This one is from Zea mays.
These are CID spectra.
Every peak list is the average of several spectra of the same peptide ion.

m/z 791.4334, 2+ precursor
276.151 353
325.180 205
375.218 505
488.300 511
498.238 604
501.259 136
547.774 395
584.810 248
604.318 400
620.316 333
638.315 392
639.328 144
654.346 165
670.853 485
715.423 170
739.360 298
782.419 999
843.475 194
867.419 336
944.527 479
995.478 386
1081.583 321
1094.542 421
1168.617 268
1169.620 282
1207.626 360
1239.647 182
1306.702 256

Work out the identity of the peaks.
276.151 [y2], 375.218 [y3], 488.300 [y4], 715.423 [y6], 843.475 [y7], 944.527 [y8], 1081.583 [y9], 1168.617 [y10], 584.810 [y10++], 1239.647 [y11], 670.853 [y12++], 501.259 [b6], 638.315 [b7], 739.360 [b8], 867.419 [b9], 995.478 [b10], 498.238 [b10++], 1094.542 [b11], 547.774 [b11++], 1207.626 [b12], 604.318 [b12++], 1306.702 [b13], 325.180 [b4-H2O], 782.419 [parent-H2O++], 639.328 [b7 iso1], 1169.620 [y10 iso1]

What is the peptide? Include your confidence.
AGLTASHTQQVLVEK - near certain